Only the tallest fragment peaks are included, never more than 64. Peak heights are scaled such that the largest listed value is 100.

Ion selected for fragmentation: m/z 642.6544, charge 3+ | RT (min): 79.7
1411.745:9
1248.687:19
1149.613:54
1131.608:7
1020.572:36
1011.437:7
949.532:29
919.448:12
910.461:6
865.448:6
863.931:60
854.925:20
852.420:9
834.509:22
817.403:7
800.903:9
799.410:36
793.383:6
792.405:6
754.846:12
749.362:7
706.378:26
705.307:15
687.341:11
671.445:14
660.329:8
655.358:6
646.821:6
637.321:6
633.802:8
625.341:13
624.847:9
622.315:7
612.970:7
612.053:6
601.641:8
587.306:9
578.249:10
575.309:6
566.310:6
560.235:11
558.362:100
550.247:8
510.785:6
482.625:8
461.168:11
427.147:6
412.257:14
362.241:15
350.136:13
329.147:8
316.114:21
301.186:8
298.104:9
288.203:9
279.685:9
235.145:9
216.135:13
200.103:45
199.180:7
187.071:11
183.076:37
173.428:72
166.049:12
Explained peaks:
362.24  y3 +SKK
558.36  y5 +PV
279.69  y5(2+)
671.45  y6 +L
834.51  y7 +Y
949.53  y8 +D
1020.57  y9 +A
510.79  y9(2+)
1149.61  y10 +E
575.31  y10(2+)
1248.69  y11 +V
624.85  y11(2+)
1411.75  y12 +Y
706.38  y12(2+)
799.41  y14(2+) +GE
863.93  y15(2+) +E
200.10  b2 +AQ
329.15  b3 +E
1131.61  y10-H2O
566.31  y10-H2O(2+)
854.93  y15-H2O(2+)
919.45  y16-NH3(2+)
183.08  b2-NH3
187.07  int EG
216.14  int SK
298.10  int EGE-H2O
316.11  int EGE
350.14  int GEY
412.26  int PVSK
Candidate: AQEGEYVEADYLPVSKK - 0.99
PTMs: none; Formula: C86H132N20O30; Calculated monoisotopic mass: 1924.9418 Da; Mass error: -0.2 ppm; Neutral mass: 1924.941 Da

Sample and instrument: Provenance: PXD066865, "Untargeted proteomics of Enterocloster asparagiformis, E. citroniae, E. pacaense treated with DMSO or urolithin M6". Anaerobic cultures treated 4 h with 50 µM urolithin M6 or DMSO; cells pelleted, PBS-washed, sonicated in Tris/NaCl lysis buffer with protease inhibitors; soluble proteins analysed by untargeted LC-MS/MS on an Orbitrap Fusion. The sample: material: cell lysate; treatment: vehicle (DMSO); time: 4 h. Proteolysis was carried out with trypsin. Instrument = Orbitrap Fusion.